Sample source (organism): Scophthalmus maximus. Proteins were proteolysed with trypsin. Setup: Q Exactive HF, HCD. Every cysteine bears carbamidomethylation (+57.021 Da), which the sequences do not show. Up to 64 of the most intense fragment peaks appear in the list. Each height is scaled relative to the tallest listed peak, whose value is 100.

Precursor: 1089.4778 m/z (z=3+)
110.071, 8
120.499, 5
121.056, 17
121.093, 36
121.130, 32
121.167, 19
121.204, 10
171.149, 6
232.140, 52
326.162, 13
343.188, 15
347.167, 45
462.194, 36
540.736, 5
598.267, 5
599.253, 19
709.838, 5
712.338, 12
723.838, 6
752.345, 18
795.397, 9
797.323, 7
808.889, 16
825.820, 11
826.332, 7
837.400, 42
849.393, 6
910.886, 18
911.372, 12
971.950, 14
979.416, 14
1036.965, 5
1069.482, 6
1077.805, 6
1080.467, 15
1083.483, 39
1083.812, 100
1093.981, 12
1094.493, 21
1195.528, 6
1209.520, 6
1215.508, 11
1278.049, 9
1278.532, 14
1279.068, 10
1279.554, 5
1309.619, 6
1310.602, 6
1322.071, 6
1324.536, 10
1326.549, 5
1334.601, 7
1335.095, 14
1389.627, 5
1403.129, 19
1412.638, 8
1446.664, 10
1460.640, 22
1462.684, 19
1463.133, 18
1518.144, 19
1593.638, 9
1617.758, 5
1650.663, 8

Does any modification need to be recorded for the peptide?
Yes: deamidation on N26.

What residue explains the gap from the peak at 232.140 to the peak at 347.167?
The gap equals 115.027 and corresponds to aspartate (D), which has a residue mass of 115.027.

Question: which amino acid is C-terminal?
R = arginine.

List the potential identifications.
WRPGQPDAWTNHGLGPGDEDCAHLHN[Deamidated]DGR
Certainty: 99%
Next best: none

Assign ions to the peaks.
immonium H (110.071) | y2 (232.140) | b2-NH3 (326.162) | b2 (343.188) | y3 (347.167) | y4 (462.194) | y9(2+) (540.736) | y5 (599.253) | y6 (712.338) | b12(2+) (723.838) | b13(2+) (752.345) | y14(2+) (797.323) | b14(2+) (808.889) | b7 (837.400) | y7 (849.393) | y17(2+) (910.886) | b18(2+) (971.950) | y18(2+) (979.416) | y9 (1080.467) | p-H2O(3+) (1083.483) | p-NH3(3+) (1083.812) | b20(2+) (1093.981) | b22(2+) (1209.520) | y22(2+) (1215.508) | b23(2+) (1278.049) | b11 (1309.619) | y11 (1324.536) | b24(2+) (1334.601) | b24(2+) M+1 (1335.095) | b25(2+) (1403.129) | b12 (1446.664) | b26(2+) (1460.640) | b27(2+) (1518.144) | y14 (1593.638) | y15 (1650.663)

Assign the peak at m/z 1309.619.
Peak at m/z 1309.619, assigned b11: the first 11 residues (WRPGQPDAWTN), charge 1+.